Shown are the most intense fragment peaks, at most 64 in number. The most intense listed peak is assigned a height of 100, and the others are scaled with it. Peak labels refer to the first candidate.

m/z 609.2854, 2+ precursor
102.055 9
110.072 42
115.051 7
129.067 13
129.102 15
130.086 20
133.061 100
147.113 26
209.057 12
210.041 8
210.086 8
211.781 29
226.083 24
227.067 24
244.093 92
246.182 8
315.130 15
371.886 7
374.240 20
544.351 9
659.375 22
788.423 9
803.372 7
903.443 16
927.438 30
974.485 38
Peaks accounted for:
  147.113 y1
  246.182 y2
  374.240 y3
  544.351 y5
  659.375 y6
  788.423 y7
  903.443 y8
  974.485 y9
  244.093 b2
  315.130 b3
  129.102 y1-H2O
  130.086 y1-NH3
  226.083 b2-H2O
  227.067 b2-NH3
  102.055 immonium E
Leading candidate: DQADEN(+0.98)GIQVK [98%]
Modified residues: deamidation on N6 | Matched intensity: 57% | Backbone bonds with an ion: 8 of 10 | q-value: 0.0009 | Protein: Ribosomal silencing factor RsfS (rsfS, P54457) | Taxon: Bacillus subtilis | Precursor neutral mass: 1216.556 Da | Order not fixed by the main ion series: D1-Q2, G7-I8

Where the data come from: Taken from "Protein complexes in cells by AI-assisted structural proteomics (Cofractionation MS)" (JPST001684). This one is from Bacillus subtilis subsp. subtilis str. 168. Sample details: strain: 168. Cleavage enzyme: trypsin. Instrument | Q Exactive.